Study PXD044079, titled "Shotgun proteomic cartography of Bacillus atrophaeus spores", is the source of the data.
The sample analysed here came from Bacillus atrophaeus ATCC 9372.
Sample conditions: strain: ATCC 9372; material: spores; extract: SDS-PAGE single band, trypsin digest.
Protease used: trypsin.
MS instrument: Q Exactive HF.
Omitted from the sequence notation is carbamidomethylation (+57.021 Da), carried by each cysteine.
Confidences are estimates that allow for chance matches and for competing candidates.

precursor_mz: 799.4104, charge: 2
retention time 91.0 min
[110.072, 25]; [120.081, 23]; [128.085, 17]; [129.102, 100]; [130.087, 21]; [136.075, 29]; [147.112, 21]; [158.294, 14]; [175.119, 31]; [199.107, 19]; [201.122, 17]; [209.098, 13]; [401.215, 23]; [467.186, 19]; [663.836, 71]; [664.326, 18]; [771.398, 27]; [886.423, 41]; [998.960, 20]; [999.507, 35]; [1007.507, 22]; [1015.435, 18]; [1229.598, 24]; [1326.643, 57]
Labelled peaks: [(175.119, "y1"), (401.215, "y3"), (771.398, "y6"), (886.423, "y7"), (999.507, "y8"), (1229.598, "y10"), (1326.643, "y11"), (663.836, "y11++"), (199.107, "int(PT)")]
Proposed sequence: TGLPTELDLQEPER
Confidence: almost certain
Formula: C68H112N18O26; Monoisotopic mass: 1596.7995 Da; Precursor mass error: +4.2 ppm; Matched intensity: 47%; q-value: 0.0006; Source protein: Lipoyl synthase (lipA, A0ABM5M0R6); Position in protein: 78-91; Stretches of unproven order: T1-L3, T5-E6, L9-E11, P12-E13